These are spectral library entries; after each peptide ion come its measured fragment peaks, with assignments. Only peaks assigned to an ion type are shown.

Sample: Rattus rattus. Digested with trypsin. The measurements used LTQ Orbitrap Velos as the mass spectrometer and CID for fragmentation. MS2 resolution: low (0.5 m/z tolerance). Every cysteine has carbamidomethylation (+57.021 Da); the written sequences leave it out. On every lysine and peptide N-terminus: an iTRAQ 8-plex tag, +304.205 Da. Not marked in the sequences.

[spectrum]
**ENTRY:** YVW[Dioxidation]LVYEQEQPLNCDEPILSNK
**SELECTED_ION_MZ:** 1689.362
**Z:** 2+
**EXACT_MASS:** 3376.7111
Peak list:
1289.88(100) <b_7+>; 1160.67(100) <b_6+>; 785.54(87) <b_3+>; 997.71(84) <b_5+>; 1104.72(80) <y_7+>; 975.81(79) <y_6+>; 1546.84(69) <b_9+>; 1290.77(55) <b_7+ isotope>; 1657.89(45) <b_10-NH3+>; 1219.75(44) <y_8+>
1417.62(41) <b_8+>; 1547.98(39) <b_9+ isotope>; 748.54(37) <y_4-NH3+>; 567.36(35) <b_2+>; 1999.30(34) <b_13+>; 1607.10(30) <y_11+>; 565.49(29) <y_2+>; 1379.86(28) <y_9+>; 1704.03(26) <y_12+>; 1944.10(26) <y_14-NH3+>
652.36(25) <y_3+>; 1087.64(24) <y_7-NH3+>; 757.38(24) <a_3+>
ID confidence: 0.90

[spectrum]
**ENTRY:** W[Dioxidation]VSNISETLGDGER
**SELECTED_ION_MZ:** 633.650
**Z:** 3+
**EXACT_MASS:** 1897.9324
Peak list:
533.25(100) <y_5+>; 675.13(88) <b_9-H2O++>; 468.98(35) <b_5++>; 684.09(30) <b_9++>; 936.58(27) <b_5+>; 534.27(22) <y_5+ isotope>; 823.54(21) <b_4+>; 945.51(19) <y_9-H2O+>; 646.39(15) <y_6+>; 523.33(15) <b_1+>
712.42(15) <b_10++>; 747.43(14) <y_7+>; 476.26(14) <y_4+>; 963.50(13) <y_9+>; 512.45(12) <b_6++>; 567.98(12) <b_7-H2O++>; 361.28(9) <y_3+>; 863.25(9) <b_13++>; 937.56(9) <b_5+ isotope>; 946.54(9) <y_9-H2O+ isotope>
1235.66(8) <b_8-H2O+>; 824.50(8) <b_4+ isotope>; 515.24(7) <y_5-H2O+>; 594.45(6) <a_2+>
ID confidence: 0.90